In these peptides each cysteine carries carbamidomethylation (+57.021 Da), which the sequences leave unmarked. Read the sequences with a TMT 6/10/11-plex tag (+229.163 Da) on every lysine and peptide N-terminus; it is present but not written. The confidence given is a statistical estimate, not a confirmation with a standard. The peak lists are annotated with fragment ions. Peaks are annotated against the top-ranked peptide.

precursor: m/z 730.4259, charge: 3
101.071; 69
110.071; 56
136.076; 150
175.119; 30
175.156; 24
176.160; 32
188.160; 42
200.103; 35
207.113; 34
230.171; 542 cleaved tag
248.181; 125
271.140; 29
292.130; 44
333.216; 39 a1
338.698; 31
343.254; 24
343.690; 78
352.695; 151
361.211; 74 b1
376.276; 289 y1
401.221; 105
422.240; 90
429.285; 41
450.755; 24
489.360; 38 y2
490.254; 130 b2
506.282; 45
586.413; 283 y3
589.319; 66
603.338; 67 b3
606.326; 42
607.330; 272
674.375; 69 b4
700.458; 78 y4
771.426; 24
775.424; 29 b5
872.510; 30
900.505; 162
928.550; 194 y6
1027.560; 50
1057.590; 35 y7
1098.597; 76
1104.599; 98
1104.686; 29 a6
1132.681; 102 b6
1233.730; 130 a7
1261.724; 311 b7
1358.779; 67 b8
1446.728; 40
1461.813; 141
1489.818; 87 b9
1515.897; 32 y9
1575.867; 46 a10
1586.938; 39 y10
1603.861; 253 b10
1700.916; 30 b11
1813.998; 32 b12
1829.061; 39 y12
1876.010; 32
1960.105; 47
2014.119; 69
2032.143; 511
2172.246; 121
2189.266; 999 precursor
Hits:
1. MEIATKEPMNPIK	0.99
PTMs: only the fixed ones | Formula: C89[13C]12H172N19[15N]3O26S2 | Precursor error: -0.4 ppm | Share of listed intensity explained: 57% | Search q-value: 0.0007 | From protein: Inorganic pyrophosphatase 2, mitochondrial (PPA2, Q9H2U2) | Organism: Homo sapiens | Stretches of unproven order: none

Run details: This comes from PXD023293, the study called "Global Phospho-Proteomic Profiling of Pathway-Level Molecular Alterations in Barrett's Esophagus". The sample was obtained from Homo sapiens. Proteins were cut into peptides with trypsin. Instrument = Q Exactive HF-X. Multiply charged fragments may be listed at their singly charged m/z, since the data were charge-deconvoluted.